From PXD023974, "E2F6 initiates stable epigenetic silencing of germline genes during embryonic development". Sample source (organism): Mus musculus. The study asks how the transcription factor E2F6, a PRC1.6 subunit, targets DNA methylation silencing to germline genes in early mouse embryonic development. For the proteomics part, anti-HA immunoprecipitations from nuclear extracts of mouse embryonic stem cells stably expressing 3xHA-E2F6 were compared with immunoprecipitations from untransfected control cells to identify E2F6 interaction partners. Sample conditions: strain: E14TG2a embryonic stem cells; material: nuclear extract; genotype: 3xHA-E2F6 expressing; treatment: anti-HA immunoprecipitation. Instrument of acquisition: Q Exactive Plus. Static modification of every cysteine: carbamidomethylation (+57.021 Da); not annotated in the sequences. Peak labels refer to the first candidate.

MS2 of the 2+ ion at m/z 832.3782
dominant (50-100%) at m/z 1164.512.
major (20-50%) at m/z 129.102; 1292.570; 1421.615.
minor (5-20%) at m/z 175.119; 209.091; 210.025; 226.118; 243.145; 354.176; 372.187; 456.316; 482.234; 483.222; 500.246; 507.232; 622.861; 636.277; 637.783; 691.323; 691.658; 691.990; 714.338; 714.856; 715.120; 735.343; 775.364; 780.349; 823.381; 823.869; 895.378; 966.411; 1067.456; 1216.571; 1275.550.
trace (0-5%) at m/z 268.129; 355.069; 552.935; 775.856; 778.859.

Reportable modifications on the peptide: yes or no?
No, none to report.

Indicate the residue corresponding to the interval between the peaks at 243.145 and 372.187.
The gap comes to 129.042. The residue that fits is glutamate (E), residue mass 129.043.

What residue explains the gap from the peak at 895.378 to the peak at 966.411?
The gap comes to 71.033. The residue that fits is alanine (A), residue mass 71.037.

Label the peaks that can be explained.
175.119 y(1)
226.118 b(2)-NH3
243.145 b(2)
354.176 b(3)-H2O
372.187 b(3)
482.234 b(4)-H2O
483.222 b(4)-NH3
500.246 b(4)
507.232 y(4)
636.277 y(5)
637.783 y(11)-H2O^2
735.343 y(6)
775.364 y(13)^2
775.856 y(13)^2 M+1
823.381 p-H2O^2
823.869 p-NH3^2
895.378 y(7)
966.411 y(8)
1067.456 y(9)
1164.512 y(10)
1275.550 y(11)-NH3
1292.570 y(11)
1421.615 y(12)

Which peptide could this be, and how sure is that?
NKEQPTACVEACTR (confident, 99%)

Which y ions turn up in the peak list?
y1, y4, y5, y6, y7, y8, y9, y10, y11, y12 and y13.

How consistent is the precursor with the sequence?
Calculated m/z: 832.3800; error: -2.1 ppm.

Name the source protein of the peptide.
Peroxisome proliferator-activated receptor gamma coactivator-related protein 1 (Pprc1, Q6NZN1), residues 457 to 470.